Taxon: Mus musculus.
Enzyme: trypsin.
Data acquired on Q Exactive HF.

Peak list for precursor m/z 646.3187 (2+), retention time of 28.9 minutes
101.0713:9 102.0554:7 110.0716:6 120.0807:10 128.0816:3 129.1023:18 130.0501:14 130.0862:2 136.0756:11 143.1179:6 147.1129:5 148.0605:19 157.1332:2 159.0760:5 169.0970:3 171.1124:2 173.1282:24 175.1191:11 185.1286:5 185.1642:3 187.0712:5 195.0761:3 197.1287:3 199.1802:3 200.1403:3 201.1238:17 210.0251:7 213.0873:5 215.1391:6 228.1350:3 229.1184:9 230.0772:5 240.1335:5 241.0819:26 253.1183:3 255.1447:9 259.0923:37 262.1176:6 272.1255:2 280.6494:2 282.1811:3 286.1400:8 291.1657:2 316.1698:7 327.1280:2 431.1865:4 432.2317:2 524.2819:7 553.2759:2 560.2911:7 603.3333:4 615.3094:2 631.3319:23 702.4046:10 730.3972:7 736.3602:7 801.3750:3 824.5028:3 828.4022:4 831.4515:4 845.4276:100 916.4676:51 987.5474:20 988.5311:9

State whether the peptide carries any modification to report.
No, nothing to report.

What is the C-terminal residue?
E = glutamate.

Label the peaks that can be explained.
148.0605  y(1)
432.2317  b(3)
560.2911  b(4)
631.3319  b(5)
316.1698  b(5)²⁺
730.3972  b(6)
845.4276  b(7)
916.4676  b(8)
130.0501  y(1)-H2O
259.0923  y(2)-H2O
828.4022  b(7)-NH3
603.3333  a(5)
702.4046  a(6)
143.1179  internal AV-CO
159.0760  internal DA-CO
171.1124  internal AV
187.0712  internal DA
201.1238  internal VE-CO
229.1184  internal VE
286.1400  internal AVD
101.0713  imm(Q)
102.0554  imm(E)
120.0807  imm(F)

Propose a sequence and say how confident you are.
  RFQQAVDAVEE (prob. 99%)

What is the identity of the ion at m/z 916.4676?
Ion b(8) is the peak at m/z 916.4676: the first 8 residues (RFQQAVDA), charge 1+.